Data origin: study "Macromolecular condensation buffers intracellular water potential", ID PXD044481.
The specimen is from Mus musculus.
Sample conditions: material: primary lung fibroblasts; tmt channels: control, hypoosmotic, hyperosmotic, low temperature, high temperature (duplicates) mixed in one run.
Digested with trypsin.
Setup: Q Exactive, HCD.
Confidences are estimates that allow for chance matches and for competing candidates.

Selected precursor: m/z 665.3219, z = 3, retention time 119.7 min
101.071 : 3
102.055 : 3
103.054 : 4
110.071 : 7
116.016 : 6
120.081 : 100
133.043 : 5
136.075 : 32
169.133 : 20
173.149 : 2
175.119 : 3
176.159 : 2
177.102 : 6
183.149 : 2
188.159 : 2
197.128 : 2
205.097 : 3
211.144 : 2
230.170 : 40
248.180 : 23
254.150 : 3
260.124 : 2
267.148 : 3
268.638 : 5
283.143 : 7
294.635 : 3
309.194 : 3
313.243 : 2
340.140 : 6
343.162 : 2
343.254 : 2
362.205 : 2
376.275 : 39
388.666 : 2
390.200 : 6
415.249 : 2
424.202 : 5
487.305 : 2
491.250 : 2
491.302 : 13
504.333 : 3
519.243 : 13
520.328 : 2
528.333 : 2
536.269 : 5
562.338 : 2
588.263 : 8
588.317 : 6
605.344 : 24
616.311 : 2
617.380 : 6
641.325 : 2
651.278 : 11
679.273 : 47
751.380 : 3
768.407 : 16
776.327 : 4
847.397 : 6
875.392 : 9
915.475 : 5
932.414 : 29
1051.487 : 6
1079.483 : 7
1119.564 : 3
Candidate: (+229.16)-C(+57.02)EC(+57.02)PVGFFYNDK(+229.16), very strong
PTMs: a TMT 6/10/11-plex tag on the N-terminus, carbamidomethylation on C1, carbamidomethylation on C3 and a TMT 6/10/11-plex tag on K12
Error: -2.0 ppm
Share of listed intensity explained: 78%
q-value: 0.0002
Protein: Fibrillin-1 (Fbn1, Q61554)
Order not fixed by the main ion series: none
Peak assignments:
- imm(F), 120.081
- b3+, 679.273
- intact tag, 230.170
- y1+, 376.275
- imm(Y), 136.075
- b6+, 932.414
- y3+, 605.344
- internal PV-CO, 169.133
- y4+, 768.407
- b2+, 519.243
- y2+, 491.302
- a3+, 651.278
- b5+, 875.392
- b7+, 1079.483
- b1+, 390.200
- a5+, 847.397
- internal GF-CO, 177.102
- a7+, 1051.487
- y3-NH3+, 588.317
- y5+, 915.475
- imm(C(cam)), 133.043
- b4+, 776.327
- y4-NH3+, 751.380
- imm(E), 102.055
- internal PVG, 254.150
- internal GF, 205.097
- y7+, 1119.564
- a2+, 491.250
- internal PV, 197.128
- a1+, 362.205